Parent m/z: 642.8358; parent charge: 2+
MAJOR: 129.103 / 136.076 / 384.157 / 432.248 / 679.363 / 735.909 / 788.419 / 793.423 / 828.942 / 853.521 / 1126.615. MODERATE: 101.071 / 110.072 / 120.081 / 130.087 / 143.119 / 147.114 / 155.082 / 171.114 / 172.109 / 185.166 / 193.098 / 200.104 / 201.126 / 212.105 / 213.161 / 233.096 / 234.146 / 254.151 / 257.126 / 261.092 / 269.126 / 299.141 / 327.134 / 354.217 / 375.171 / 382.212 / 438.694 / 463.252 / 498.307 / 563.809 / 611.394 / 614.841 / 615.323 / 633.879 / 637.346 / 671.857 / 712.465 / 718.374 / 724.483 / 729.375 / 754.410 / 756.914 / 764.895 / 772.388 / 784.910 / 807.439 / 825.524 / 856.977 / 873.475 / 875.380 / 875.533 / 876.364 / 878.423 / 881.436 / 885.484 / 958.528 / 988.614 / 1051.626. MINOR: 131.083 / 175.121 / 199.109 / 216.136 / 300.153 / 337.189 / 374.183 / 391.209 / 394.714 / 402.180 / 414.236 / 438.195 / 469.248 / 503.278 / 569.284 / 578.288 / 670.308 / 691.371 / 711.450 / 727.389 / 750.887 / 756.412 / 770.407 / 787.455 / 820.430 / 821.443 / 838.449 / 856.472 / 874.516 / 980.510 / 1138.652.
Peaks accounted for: {"y1-H2O": 129.10, "y1-NH3": 130.09, "immonium Y": 136.08, "y1": 147.11, "a2": 299.14, "b2": 327.13, "b3": 384.16, "y7^2": 394.71, "y4": 463.25, "y5": 578.29, "y6": 691.37, "y7-H2O": 770.41, "y7": 788.42, "y9": 958.53}
Best hit: YYGLPLDTNTK
Posterior probability: 90%
Modified residues: none
Chemical formula: C59H89N13O19
Calculated monoisotopic mass: 1283.6398 Da
Matched intensity: 22%
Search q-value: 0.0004
Source protein: Bacterial extracellular solute-binding protein (DEACI_0042, A0A8S0WR61)
Position in protein: 146-156
Protein's organism: Acididesulfobacillus acetoxydans
Stretches of unproven order: T8-T10
Likely also present: RLIDILEPTSK (2+), giving y2 234.15, y4 432.25, b4 498.31, b5 611.39, b7 853.52, b9 1051.63, b10 1138.65

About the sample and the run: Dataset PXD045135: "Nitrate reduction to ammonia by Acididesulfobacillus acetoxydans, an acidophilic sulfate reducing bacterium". The analysed material came from Acididesulfobacillus acetoxydans. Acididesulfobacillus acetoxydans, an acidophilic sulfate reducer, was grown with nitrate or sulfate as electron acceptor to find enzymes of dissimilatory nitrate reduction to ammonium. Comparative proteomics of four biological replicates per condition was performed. Recorded for this sample: strain: DSM 29876; material: cells; medium: anoxic basal medium with glycerol and yeast extract; time: mid-exponential phase; treatment: nitrate as electron acceptor (20 mM nitrate). Proteins were cut into peptides with trypsin. MS2 spectra: HCD, acquired on Orbitrap Exploris 480.